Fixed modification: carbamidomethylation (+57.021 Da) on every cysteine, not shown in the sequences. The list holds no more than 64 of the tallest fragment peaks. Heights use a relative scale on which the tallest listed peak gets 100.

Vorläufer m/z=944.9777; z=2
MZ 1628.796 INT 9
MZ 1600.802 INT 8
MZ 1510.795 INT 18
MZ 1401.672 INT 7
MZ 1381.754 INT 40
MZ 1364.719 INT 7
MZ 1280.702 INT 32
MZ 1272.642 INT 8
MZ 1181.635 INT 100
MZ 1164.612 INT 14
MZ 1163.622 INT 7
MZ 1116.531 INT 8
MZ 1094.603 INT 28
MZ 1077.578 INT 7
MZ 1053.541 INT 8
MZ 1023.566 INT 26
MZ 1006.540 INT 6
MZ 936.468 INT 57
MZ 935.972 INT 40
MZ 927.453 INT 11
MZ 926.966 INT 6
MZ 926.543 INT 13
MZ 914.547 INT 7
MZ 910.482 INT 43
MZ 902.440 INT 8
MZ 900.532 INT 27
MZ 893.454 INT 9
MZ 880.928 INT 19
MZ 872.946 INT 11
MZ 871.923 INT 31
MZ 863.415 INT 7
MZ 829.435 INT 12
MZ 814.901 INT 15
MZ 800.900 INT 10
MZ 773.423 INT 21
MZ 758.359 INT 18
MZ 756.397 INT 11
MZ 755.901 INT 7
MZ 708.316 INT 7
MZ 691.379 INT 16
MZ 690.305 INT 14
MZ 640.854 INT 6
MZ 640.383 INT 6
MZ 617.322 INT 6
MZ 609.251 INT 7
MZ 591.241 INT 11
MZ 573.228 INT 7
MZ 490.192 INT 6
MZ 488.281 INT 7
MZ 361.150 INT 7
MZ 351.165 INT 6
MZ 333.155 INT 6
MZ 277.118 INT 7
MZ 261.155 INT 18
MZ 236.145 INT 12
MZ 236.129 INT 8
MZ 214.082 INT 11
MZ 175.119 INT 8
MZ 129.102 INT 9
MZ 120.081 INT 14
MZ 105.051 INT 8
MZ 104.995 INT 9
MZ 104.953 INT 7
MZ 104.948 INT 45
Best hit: GSSFQ(+0.98)TVSALHRENLNK
How sure: secure
Molecular formula: C80H129N25O28 | Theoretical neutral mass: 1887.9439 Da | Precursor error: -1.6 ppm | Explained intensity: 76% | Bonds covered: 15 of 16 | Observed mass: 1887.941 Da | Order taken from the database: G1-S2
Peak annotations: y10+ (1181.635); precursor-NH3++ (936.468); y7+ (910.482); y12+ (1381.754); precursor-H2O++ (935.972); y11+ (1280.702); b16++ (871.923); y9+ (1094.603); y8+ (1023.566); y6+ (773.423); y13+ (1510.795); y2+ (261.155); b14++ (758.359); y12++ (691.379); b15++ (814.901); y10-NH3+ (1164.612); b7-H2O+ (690.305); F immonium (120.081); y14++ (829.435); y6-NH3+ (756.397); y15++ (872.946); b6-H2O+ (591.241); b3-H2O+ (214.082); y7-NH3+ (893.454); y1-H2O+ (129.102); b15+ (1628.796); b11+ (1116.531); a15+ (1600.802); int(FQ(+0.98)) (277.118); b4-H2O+ (361.150); b6+ (609.251); y10-H2O+ (1163.622); y13++ (755.901); b13+ (1401.672); b7+ (708.316); b16-NH3++ (863.415); y9-NH3+ (1077.578); y12-NH3+ (1364.719); y4+ (488.281); y5+ (617.322); y8-NH3+ (1006.540); b5-H2O+ (490.192); y11++ (640.854)

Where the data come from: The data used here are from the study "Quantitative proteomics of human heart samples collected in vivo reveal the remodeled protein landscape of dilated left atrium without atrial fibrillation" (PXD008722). Sample species: Homo sapiens. Recorded for this sample: material: right atrium biopsy; clinical group: mitral valve regurgitation; fraction: 2. Proteins were subjected to digestion with trypsin. Which instrument and fragmentation? Q Exactive and HCD.